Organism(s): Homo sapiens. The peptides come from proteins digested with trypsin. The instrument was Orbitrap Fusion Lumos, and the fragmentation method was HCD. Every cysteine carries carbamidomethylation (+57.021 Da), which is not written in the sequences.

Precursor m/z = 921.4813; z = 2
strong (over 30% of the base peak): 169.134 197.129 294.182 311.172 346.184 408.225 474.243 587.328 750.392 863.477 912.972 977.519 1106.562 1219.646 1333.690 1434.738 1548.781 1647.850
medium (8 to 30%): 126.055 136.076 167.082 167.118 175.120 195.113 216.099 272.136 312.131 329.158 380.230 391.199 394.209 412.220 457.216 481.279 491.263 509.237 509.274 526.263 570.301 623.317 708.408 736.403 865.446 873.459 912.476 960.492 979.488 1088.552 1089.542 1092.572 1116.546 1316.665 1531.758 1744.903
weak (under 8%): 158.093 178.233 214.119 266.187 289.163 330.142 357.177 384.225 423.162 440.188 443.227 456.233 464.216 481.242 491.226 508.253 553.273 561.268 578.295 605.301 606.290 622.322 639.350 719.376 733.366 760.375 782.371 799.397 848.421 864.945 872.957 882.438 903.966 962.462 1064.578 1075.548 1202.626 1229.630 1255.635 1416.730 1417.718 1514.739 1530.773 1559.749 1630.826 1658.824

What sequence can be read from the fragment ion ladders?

The precursor is at m/z 921.4813, its charge is 2+, and its neutral mass is 1840.948 Da.

Stepping through the y ions from the C-terminus, beginning from water plus a proton (19.018):
y1 175.120: +156.102 = R
y2 289.163: +114.043 = N
y3 346.184: +57.021 = G
y4 474.243: +128.059 = Q
y5 587.328: +113.085 = L/I
y6 750.392: +163.064 = Y
y7 863.477: +113.085 = L/I
y8 977.519: +114.042 = N
y9 1106.562: +129.043 = E
y10 1219.646: +113.084 = L/I
y11 1333.690: +114.044 = N
y12 1434.738: +101.048 = T
y13 1548.781: +114.043 = N
y14 1647.850: +99.069 = V
y15 1744.903: +97.053 = P
Delta (MH+ - last y): 97.05 = P

b ladder (N-terminus first), start = proton (1.007):
b2 195.113: +194.106 = a mass that would fit P + P
b3 294.182: +99.069 = V
b4 408.225: +114.043 = N
b5 509.274: +101.049 = T
b6 623.317: +114.043 = N
b7 736.403: +113.086 = L/I
b8 865.446: +129.043 = E
b9 979.488: +114.042 = N
b10 1092.572: +113.084 = L/I
b11 1255.635: +163.063 = Y

This spectrum was matched to PPVNTNLENLYLQGNR, which has a computed mass of 1840.943 Da. The mass differences alone cannot distinguish L from I.

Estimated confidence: high
What each peak is: 136.076 imm. Y, 158.093 y1-NH3+, 167.118 a2+, 169.134 int PV-CO, 175.120 y1+, 195.113 b2+, 197.129 int PV, 214.119 int VN, 216.099 int NT, 266.187 a3+, 272.136 y2-NH3+, 289.163 y2+, 294.182 b3+, 311.172 int PVN, 312.131 int NTN-H2O, 329.158 y3-NH3+, 330.142 int NTN, 346.184 y3+, 357.177 int NLE, 380.230 a4+, 391.199 b4-NH3+, 408.225 b4+, 412.220 int PVNT, 443.227 int NTNL, 456.233 y4-H2O+, 457.216 y4-NH3+, 474.243 y4+, 481.279 a5+, 491.263 b5-H2O+, 509.274 b5+, 526.263 int PVNTN, 570.301 y5-NH3+, 587.328 y5+, 605.301 b6-H2O+, 606.290 b6-NH3+, 623.317 b6+, 639.350 int PVNTNL, 708.408 a7+, 719.376 b7-NH3+, 733.366 y6-NH3+, 736.403 b7+, 750.392 y6+, 848.421 b8-NH3+, 863.477 y7+, 865.446 b8+, 872.957 y15++, 873.459 y15++ M+1, 912.476 precursor-H2O++, 912.972 precursor-NH3++, 960.492 y8-NH3+, 962.462 b9-NH3+, 977.519 y8+, 979.488 b9+, 1064.578 a10+, 1075.548 b10-NH3+, 1088.552 y9-H2O+, 1089.542 y9-NH3+, 1092.572 b10+, 1106.562 y9+, 1202.626 y10-NH3+, 1219.646 y10+, 1255.635 b11+, 1316.665 y11-NH3+, 1333.690 y11+, 1416.730 y12-H2O+, 1417.718 y12-NH3+, 1434.738 y12+, 1530.773 y13-H2O+, 1531.758 y13-NH3+, 1548.781 y13+, 1630.826 y14-NH3+, 1647.850 y14+, 1744.903 y15+